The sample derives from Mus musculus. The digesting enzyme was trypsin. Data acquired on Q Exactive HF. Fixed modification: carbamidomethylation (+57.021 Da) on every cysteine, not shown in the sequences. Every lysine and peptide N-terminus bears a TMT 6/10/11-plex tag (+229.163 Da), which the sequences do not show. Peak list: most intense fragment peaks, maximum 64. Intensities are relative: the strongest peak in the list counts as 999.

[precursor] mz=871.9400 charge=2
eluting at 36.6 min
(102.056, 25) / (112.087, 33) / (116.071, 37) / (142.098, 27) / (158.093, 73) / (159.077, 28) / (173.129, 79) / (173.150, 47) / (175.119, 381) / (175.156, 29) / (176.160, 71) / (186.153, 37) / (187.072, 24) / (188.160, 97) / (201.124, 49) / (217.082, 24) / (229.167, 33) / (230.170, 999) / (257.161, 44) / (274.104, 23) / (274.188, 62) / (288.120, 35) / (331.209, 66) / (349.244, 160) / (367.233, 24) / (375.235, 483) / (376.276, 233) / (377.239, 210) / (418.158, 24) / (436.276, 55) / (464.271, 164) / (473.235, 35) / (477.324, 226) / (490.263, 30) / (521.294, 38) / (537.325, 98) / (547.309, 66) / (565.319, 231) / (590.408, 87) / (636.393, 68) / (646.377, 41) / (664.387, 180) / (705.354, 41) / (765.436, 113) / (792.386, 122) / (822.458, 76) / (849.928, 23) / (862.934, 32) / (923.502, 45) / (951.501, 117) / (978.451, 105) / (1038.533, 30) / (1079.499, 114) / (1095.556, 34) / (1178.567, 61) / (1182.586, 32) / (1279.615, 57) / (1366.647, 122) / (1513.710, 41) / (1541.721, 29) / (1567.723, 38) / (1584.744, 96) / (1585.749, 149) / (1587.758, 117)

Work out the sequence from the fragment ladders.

The precursor at m/z 871.9400, charge 2+, has a neutral mass of 1741.865 Da.

y series, C-terminal residue first, counted from water plus a proton (19.018):
y1 175.119: +156.101 = R
y2 274.188: +99.069 = V
y3 375.235: +101.047 = T
y4 490.263: +115.028 = D
y 705.354: +215.091 = a mass that would fit N + T, or Q + S
y 792.386: +87.032 = S
y 978.451: +186.065 = a mass that would fit W, or A + D, or E + G
y 1079.499: +101.048 = T
y 1178.567: +99.068 = V
y 1279.615: +101.048 = T
y 1366.647: +87.032 = S
Subtract the last y ion from the whole peptide (MH+): 376.23 = F with the terminal +229.16

We read the b series from the N-terminus, starting from a proton (1.007):
b1 377.239: +376.232 = F with the terminal +229.16
b2 464.271: +87.032 = S
b3 565.319: +101.048 = T
b4 664.387: +99.068 = V
b5 765.436: +101.049 = T
b6 822.458: +57.022 = G
b7 951.501: +129.043 = E
b8 1038.533: +87.032 = S
b9 1095.556: +57.023 = G
b10 1182.586: +87.030 = S

b 1182.586 plus y 490.263 differs from the neutral mass plus two protons by 71.03 = A

Peptide: FSTVTGESGSADTVR | calculated mass: 1741.869 Da.

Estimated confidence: 90%
Assignments:
| m/z | ion |
|---|---|
| 175.12 | y1 |
| 274.19 | y2 |
| 375.24 | y3 |
| 490.26 | y4 |
| 705.35 | y7 |
| 792.39 | y8 |
| 978.45 | y10 |
| 1079.50 | y11 |
| 1178.57 | y12 |
| 1279.62 | y13 |
| 1366.65 | y14 |
| 377.24 | b1 |
| 464.27 | b2 |
| 565.32 | b3 |
| 664.39 | b4 |
| 765.44 | b5 |
| 822.46 | b6 |
| 951.50 | b7 |
| 1038.53 | b8 |
| 1095.56 | b9 |
| 1182.59 | b10 |
| 158.09 | y1-NH3 |
| 257.16 | y2-NH3 |
| 473.24 | y4-NH3 |
| 547.31 | b3-H2O |
| 646.38 | b4-H2O |
| 349.24 | a1 |
| 436.28 | a2 |
| 537.33 | a3 |
| 636.39 | a4 |
| 923.50 | a7 |
| 862.93 | prec-H2O(2+) |
| 159.08 | internal TG |
| 173.13 | internal TV-CO |
| 187.07 | internal GE |
| 201.12 | internal TV |
| 217.08 | internal ES |
| 274.10 | internal GES |
| 288.12 | internal TGE |
| 102.06 | E immonium |
| 112.09 | R-NH3 immonium |
| 230.17 | whole tag |